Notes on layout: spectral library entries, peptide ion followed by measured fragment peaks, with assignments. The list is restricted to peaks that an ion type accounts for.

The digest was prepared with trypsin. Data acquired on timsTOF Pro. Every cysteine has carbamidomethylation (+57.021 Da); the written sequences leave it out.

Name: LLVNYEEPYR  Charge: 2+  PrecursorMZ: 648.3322
[
199.18	20.8 = a2
227.18	25.0 = b2
308.23	7.7 = b3-18
321.15	7.0 = y2-17
412.29	4.3 = a4
418.21	32.2 = y3-17
423.26	14.1 = b4-17
435.24	75.8 = y3
440.28	14.1 = b4
526.73	4.5 = y8-17^2
564.28	50.3 = y4
675.31	15.3 = y5-18
693.32	100.0 = y5
856.38	61.6 = y6
953.41	18.1 = y7-17
970.42	39.8 = y7
1069.49	85.0 = y8
1182.56	5.2 = y9
]
Estimated probability: 99%

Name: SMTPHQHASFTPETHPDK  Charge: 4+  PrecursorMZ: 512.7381
[
219.08	4.1 = b2
262.14	7.8 = y2
310.14	7.8 = internal TPE-18
320.13	6.9 = b3
328.15	10.6 = internal TPE
337.17	8.6 = internal QHA
341.18	6.2 = y3-18
350.15	8.0 = internal HPD
359.19	69.2 = y3
363.18	11.9 = internal PHQ
368.16	8.0 = internal ETH
424.19	4.4 = internal QHAS
436.69	5.4 = b8-18^2
465.21	33.6 = internal PETH
478.24	12.3 = y4-18
496.25	13.9 = y4
500.24	17.9 = internal PHQH
554.24	5.4 = b5
571.27	9.6 = y10-17^2
597.30	24.0 = y5
658.30	26.5 = internal PHQHAS
677.29	5.2 = internal PETHPD
708.33	15.4 = y6-18
726.34	6.7 = y6
805.38	9.0 = y7-18
823.40	100.0 = y7
906.42	17.2 = y8-18
924.44	19.7 = y8
959.43	7.0 = b9-18
1207.53	4.9 = b11-18
1476.69	4.6 = y13-18
]
Estimated probability: 99%

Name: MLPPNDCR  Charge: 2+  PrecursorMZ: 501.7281
[
322.63	2.3 = y5-17^2
327.13	2.0 = internal PND
331.14	8.9 = y5^2
335.15	22.7 = y2
424.18	5.3 = internal PPND
450.18	1.2 = y3
564.22	11.7 = y4
661.27	62.1 = y5
741.30	2.3 = y6-17
758.33	100.0 = y6
871.41	9.5 = y7
]
Estimated probability: 99%

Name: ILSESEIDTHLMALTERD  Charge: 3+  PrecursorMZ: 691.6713
[
314.20	4.0 = b3
433.16	3.1 = internal SESE
443.25	3.0 = b4
445.19	1.5 = internal SEID
543.27	3.2 = y9^2
633.32	7.9 = y5
651.31	6.2 = y11^2
686.01	6.2 = parent-17^3
704.36	3.2 = y6
772.42	2.7 = b7
807.38	4.3 = y14-17^2
815.89	9.4 = y14^2
817.39	5.2 = y7-18
835.40	1.2 = y7
880.41	20.1 = y15^2
887.45	1.4 = b8
948.49	1.3 = y8
1085.55	2.4 = y9
1829.84	17.1 = y16-17
1846.85	100.0 = y16
1959.94	19.3 = y17
2073.01	11.5 = parent
]
Estimated probability: 99%

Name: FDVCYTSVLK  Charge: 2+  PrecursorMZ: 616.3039
[
235.11	8.9 = a2
260.20	13.8 = y2
263.10	36.0 = b2
270.15	6.9 = internal TSV-18
288.16	5.8 = internal TSV
296.11	13.5 = internal CY-28
324.10	9.7 = internal CY
334.14	4.0 = internal YTS-18
352.15	2.1 = internal YTS
359.27	9.1 = y3
362.17	11.0 = b3
375.13	4.0 = internal DVC
401.24	6.3 = internal TSVL
423.17	3.2 = internal VCY
425.15	14.8 = internal CYT
428.29	2.6 = y4-18
446.29	19.5 = y4
494.21	2.7 = a4
504.19	2.2 = b4-18
512.18	5.0 = internal CYTS
522.20	6.7 = b4
547.34	32.9 = y5
685.27	2.8 = b5
692.40	2.9 = y6-18
710.40	60.2 = y6
768.31	2.5 = b6-18
852.42	8.1 = y7-18
870.44	100.0 = y7
969.51	31.8 = y8
1084.53	23.8 = y9
]
Estimated probability: 99%